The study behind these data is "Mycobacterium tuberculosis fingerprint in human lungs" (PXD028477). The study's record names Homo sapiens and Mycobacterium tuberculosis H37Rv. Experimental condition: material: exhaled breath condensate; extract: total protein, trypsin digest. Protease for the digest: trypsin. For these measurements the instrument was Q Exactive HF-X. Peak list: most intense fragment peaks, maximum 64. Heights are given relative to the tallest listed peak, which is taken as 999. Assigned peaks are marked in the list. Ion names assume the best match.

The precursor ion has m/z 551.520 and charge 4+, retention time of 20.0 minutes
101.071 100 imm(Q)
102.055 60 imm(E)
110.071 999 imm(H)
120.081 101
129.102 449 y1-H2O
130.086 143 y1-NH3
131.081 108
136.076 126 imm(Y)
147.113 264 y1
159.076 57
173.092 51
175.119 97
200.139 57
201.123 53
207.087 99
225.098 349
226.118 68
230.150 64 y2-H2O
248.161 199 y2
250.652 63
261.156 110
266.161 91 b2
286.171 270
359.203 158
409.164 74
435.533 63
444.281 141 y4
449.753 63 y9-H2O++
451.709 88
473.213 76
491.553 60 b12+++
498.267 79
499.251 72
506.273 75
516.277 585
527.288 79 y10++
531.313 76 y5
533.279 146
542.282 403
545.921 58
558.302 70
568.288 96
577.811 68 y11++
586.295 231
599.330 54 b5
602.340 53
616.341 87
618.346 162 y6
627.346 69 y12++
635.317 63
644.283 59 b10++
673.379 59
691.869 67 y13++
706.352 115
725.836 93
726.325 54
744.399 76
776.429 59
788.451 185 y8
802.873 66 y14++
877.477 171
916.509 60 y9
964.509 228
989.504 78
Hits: {"HKVYAC[Cysteinyl]EVTHQGLSSPVTK": 0.90}
Mods: cysteinylation on C6
Calculated monoisotopic mass: 2202.0562 Da
Share of listed intensity explained: 43%
Bond coverage: 14 of 18
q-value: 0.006
Observed mass: 2202.051 Da